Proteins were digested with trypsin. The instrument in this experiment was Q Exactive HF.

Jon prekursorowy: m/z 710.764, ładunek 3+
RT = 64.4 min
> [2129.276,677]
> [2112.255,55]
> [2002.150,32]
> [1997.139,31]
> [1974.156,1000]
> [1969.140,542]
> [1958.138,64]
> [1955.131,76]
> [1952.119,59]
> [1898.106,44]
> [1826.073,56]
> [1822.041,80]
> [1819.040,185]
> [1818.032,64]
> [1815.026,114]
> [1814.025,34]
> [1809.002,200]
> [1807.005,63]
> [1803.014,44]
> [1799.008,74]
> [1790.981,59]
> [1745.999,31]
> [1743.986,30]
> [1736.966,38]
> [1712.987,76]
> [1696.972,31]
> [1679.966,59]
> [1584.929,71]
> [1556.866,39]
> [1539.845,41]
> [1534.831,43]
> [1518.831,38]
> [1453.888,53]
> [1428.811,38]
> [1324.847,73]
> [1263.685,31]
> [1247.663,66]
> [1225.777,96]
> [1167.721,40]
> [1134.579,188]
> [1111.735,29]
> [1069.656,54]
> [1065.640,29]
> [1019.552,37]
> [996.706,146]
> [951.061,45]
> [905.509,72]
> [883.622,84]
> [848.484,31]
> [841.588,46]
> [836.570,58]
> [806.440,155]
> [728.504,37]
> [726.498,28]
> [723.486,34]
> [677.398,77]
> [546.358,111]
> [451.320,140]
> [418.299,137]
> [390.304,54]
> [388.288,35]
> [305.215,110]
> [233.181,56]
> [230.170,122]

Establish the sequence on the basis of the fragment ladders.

Given a precursor m/z of 710.764 and a charge of 3+, the neutral mass equals 2129.270 Da.

Beginning at water plus a proton (19.018), read the y ions from the C-terminus:
y1 451.320: +432.302 = K(+304.21)
y2 883.622: +432.302 = K(+304.21)
y3 996.706: +113.084 = L/I
y4 1111.735: +115.029 = D
y5 1225.777: +114.042 = N
y6 1324.847: +99.070 = V
y7 1453.888: +129.041 = E
y8 1584.929: +131.041 = M
y9 1712.987: +128.058 = Q
Subtract the last y ion from the whole peptide (MH+): 417.29 = L/I with the terminal +304.21

b fragments, read from the N-terminus, starting with one proton (1.007):
b1 418.299: +417.292 = L/I with the terminal +304.21
b2 546.358: +128.059 = Q
b3 677.398: +131.040 = M
b4 806.440: +129.042 = E
b5 905.509: +99.069 = V
b6 1019.552: +114.043 = N
b7 1134.579: +115.027 = D
b8 1247.663: +113.084 = L/I
b9 1679.966: +432.303 = K(+304.21)
(MH+ - H2O) less the final b ion: 432.30 = K(+304.21)

The peptide in the match is [+304.2071]-LQMEVNDIK[+304.2071]K[+304.2071], at 2129.270 Da by calculation. The mass differences alone cannot distinguish L from I.

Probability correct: 99%
Explained peaks: 305.22 [intact tag]; 390.30 [a1]; 418.30 [b1]; 451.32 [y1]; 546.36 [b2]; 677.40 [b3]; 806.44 [b4]; 848.48 [y9-NH3++]; 883.62 [y2]; 905.51 [b5]; 996.71 [y3]; 1019.55 [b6]; 1065.64 [precursor++]; 1111.74 [y4]; 1134.58 [b7]; 1225.78 [y5]; 1247.66 [b8]; 1324.85 [y6]; 1453.89 [y7]; 1584.93 [y8]; 1679.97 [b9]; 1712.99 [y9]